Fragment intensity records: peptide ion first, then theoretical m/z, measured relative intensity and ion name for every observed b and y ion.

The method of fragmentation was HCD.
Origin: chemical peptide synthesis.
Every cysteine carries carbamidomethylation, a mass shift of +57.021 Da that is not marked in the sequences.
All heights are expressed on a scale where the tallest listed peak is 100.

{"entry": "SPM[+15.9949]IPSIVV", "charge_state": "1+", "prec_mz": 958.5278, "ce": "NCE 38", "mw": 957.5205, "msms": [[185.092, 58, "b2"], [217.155, 9, "y2"], [332.127, 100, "b3"], [445.212, 29, "b4"], [514.324, 12, "y5"], [542.264, 3, "b5"], [629.296, 3, "b6"]]}

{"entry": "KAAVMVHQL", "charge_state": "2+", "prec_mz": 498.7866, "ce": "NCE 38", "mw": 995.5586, "msms": [[132.102, 11, "y1"], [200.139, 14, "b2"], [260.160, 24, "y2"], [271.176, 11, "b3"], [369.210, 14, "b7(2+)"], [370.245, 11, "b4"], [397.219, 100, "y3"], [433.239, 5, "b8(2+)"], [496.288, 11, "y4"], [501.285, 19, "b5"], [600.354, 30, "b6"], [627.328, 16, "y5"], [726.397, 5, "y6"], [737.413, 24, "b7"], [797.434, 11, "y7"], [868.471, 11, "y8"]]}

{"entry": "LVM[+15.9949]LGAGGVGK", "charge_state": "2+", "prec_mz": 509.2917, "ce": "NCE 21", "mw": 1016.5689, "msms": [[147.113, 2, "y1"], [204.134, 10, "y2"], [213.160, 57, "b2"], [303.203, 1, "y3"], [360.195, 61, "b3"], [403.215, 88, "y9(2+)"], [417.246, 11, "y5"], [452.750, 32, "y10(2+)"], [473.279, 19, "b4"], [488.283, 12, "y6"], [530.301, 5, "b5"], [545.304, 65, "y7"], [601.338, 5, "b6"], [658.388, 57, "y8"], [715.381, 2, "b8"], [805.424, 100, "y9"], [814.449, 6, "b9"], [871.471, 2, "b10"], [904.492, 4, "y10"]]}

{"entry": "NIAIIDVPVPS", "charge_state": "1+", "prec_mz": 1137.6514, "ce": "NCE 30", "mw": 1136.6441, "msms": [[203.103, 51, "y2"], [228.134, 44, "b2"], [299.171, 100, "b3"], [399.224, 24, "y4"], [412.255, 73, "b4"], [525.340, 13, "b5"], [640.366, 29, "b6"], [739.435, 19, "b7"]]}

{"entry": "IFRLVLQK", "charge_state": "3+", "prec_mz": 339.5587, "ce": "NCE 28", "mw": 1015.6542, "msms": [[147.113, 24, "y1"], [209.134, 2, "b3(2+)"], [261.160, 1, "b2"], [275.171, 7, "y2"], [315.210, 2, "b5(2+)"], [378.758, 8, "y6(2+)"], [388.255, 10, "y3"], [417.261, 18, "b3"], [452.292, 100, "y7(2+)"], [487.324, 2, "y4"], [530.345, 9, "b4"], [600.408, 3, "y5"], [629.413, 67, "b5"], [742.497, 1, "b6"]]}

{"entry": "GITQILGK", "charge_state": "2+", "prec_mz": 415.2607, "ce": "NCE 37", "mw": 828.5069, "msms": [[147.113, 29, "y1"], [171.113, 32, "b2"], [204.134, 100, "y2"], [272.160, 4, "b3"], [317.218, 90, "y3"], [400.219, 4, "b4"], [430.302, 39, "y4"], [513.303, 2, "b5"], [558.361, 7, "y5"], [659.409, 25, "y6"]]}

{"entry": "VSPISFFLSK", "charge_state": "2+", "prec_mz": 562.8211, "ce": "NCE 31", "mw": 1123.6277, "msms": [[147.113, 4, "y1"], [187.108, 21, "b2"], [234.145, 10, "y2"], [347.229, 5, "y3"], [469.771, 100, "y8(2+)"], [494.297, 10, "y4"], [513.287, 11, "y9(2+)"], [641.366, 14, "y5"], [728.398, 84, "y6"], [841.482, 26, "y7"], [938.535, 52, "y8"], [1025.567, 9, "y9"]]}

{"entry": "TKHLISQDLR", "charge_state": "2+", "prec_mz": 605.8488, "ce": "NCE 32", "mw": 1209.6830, "msms": [[175.119, 14, "y1"], [230.150, 22, "b2"], [288.203, 96, "y2"], [367.209, 14, "b3"], [403.230, 1, "y3"], [480.293, 19, "b4"], [491.277, 100, "y8(2+)"], [531.289, 3, "y4"], [555.325, 6, "y9(2+)"], [593.377, 11, "b5"], [618.321, 41, "y5"], [680.409, 3, "b6"], [731.405, 82, "y6"], [844.489, 72, "y7"], [923.495, 14, "b8"], [981.548, 46, "y8"]]}

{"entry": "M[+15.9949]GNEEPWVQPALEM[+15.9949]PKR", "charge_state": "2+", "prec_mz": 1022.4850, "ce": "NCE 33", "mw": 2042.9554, "msms": [[175.119, 28, "y1"], [205.064, 25, "b2"], [319.107, 26, "b3"], [400.267, 21, "y3"], [448.150, 37, "b4"], [547.302, 18, "y4"], [577.192, 26, "b5"], [734.392, 16, "y12(2+)"], [789.429, 7, "y6"], [957.519, 100, "y8"], [1085.577, 35, "y9"], [1184.646, 18, "y10"], [1370.725, 11, "y11"], [1467.778, 58, "y12"], [1596.820, 9, "y13"]]}

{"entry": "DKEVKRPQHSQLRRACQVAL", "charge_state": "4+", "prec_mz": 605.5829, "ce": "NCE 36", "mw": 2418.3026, "msms": [[132.102, 3, "y1"], [203.139, 3, "y2"], [244.129, 6, "b2"], [373.172, 6, "b3"], [555.298, 2, "y14(3+)"], [607.332, 4, "y15(3+)"], [650.031, 16, "y16(3+)"], [664.022, 1, "b16(3+)"], [683.053, 41, "y17(3+)"], [726.068, 100, "y18(3+)"], [763.410, 2, "b19(3+)"], [832.444, 7, "y14(2+)"]]}

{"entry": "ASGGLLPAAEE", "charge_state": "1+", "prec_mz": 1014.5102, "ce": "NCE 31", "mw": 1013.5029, "msms": [[148.060, 3, "y1"], [273.119, 5, "b4"], [348.140, 8, "y3"], [386.203, 21, "b5"], [419.177, 4, "y4"], [499.287, 10, "b6"], [516.230, 100, "y5"], [629.314, 12, "y6"], [667.377, 3, "b8"], [738.414, 3, "b9"]]}

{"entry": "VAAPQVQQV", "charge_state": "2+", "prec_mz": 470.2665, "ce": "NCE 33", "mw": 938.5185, "msms": [[118.086, 49, "y1"], [171.113, 100, "b2"], [242.150, 20, "b3"], [246.145, 24, "y2"], [339.203, 6, "b4"], [374.203, 7, "y3"], [467.261, 64, "b5"], [566.330, 22, "b6"], [694.388, 6, "b7"], [698.383, 20, "y6"]]}

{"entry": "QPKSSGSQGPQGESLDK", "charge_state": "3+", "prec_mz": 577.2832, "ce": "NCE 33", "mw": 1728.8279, "msms": [[147.113, 17, "y1"], [226.119, 22, "b2"], [262.140, 27, "y2"], [336.669, 6, "b7(2+)"], [375.224, 9, "y3"], [388.693, 2, "y7(2+)"], [429.209, 12, "b9(2+)"], [437.219, 82, "y8(2+)"], [462.256, 27, "y4"], [465.730, 17, "y9(2+)"], [477.736, 2, "b10(2+)"], [573.275, 2, "y11(2+)"], [585.299, 5, "b6"], [591.298, 13, "y5"], [648.320, 100, "y6"], [672.331, 14, "b7"], [678.313, 2, "b14(2+)"], [776.378, 28, "y7"], [800.390, 4, "b8"], [801.392, 4, "y16(2+)"], [857.411, 7, "b9"], [873.431, 56, "y8"], [930.453, 57, "y9"], [1058.511, 1, "y10"]]}

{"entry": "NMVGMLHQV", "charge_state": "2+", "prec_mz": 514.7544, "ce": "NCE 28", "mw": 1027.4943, "msms": [[118.086, 5, "y1"], [246.091, 65, "b2"], [246.145, 6, "y2"], [345.159, 30, "b3"], [383.204, 33, "y3"], [392.213, 2, "y7(2+)"], [402.181, 2, "b4"], [496.288, 14, "y4"], [627.328, 8, "y5"], [684.350, 100, "y6"], [783.418, 81, "y7"], [914.459, 3, "y8"]]}